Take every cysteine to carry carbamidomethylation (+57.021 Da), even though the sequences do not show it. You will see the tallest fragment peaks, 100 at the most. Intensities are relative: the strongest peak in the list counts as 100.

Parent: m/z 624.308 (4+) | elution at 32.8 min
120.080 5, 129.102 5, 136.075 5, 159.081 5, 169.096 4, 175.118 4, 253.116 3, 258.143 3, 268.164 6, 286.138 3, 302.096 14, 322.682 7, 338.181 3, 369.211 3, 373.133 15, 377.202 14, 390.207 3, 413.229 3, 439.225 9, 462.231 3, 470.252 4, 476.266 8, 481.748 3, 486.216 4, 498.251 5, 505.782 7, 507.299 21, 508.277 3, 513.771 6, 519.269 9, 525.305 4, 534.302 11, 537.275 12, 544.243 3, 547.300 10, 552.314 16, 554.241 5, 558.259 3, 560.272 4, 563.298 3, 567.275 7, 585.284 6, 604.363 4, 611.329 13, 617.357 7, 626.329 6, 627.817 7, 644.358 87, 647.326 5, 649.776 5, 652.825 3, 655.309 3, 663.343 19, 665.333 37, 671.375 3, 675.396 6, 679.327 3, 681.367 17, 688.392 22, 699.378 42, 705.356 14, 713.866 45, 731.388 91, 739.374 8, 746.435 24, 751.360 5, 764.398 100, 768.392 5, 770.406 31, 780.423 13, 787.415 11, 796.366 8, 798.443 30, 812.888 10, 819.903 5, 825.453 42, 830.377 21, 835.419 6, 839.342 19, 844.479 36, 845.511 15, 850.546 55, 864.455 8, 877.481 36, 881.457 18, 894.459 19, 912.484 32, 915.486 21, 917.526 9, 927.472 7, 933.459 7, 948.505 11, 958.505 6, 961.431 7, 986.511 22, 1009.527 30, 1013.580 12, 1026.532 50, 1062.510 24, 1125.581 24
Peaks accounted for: {"175.118": "y1 +R", "617.357": "y5", "688.392": "y6 +A", "825.453": "y7 +H", "413.229": "y7^2", "505.782": "y9^2 +GK", "1125.581": "y10 +D", "563.298": "y10^2", "627.817": "y11^2 +E", "663.343": "y12^2 +A", "713.866": "y13^2 +T", "770.406": "y14^2 +L", "894.459": "y16^2 +TF", "544.243": "b7", "671.375": "y6-NH3", "705.356": "y13-NH3^2", "835.419": "y15-NH3^2", "120.080": "F immonium", "136.075": "Y immonium"}
Possible sequences:
1) AGATGDAYTFLTAEDGKHASELIR	high, 99%
Formula: C108H168N30O38
Share of listed intensity explained: 18%
Observed mass: 2493.203 Da
Order not shown by the fragments: A1-A7, T9-F10, G16-K17, S20-I23

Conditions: The sample was obtained from Polytomella sp. SAG 198.80. Sample details: strain: SAG 198.80; material: cells; medium: HAP medium with acetate (1 gC/L); time: exponential growth phase. Proteolysis was carried out with trypsin. Spectra were acquired on Q Exactive HF.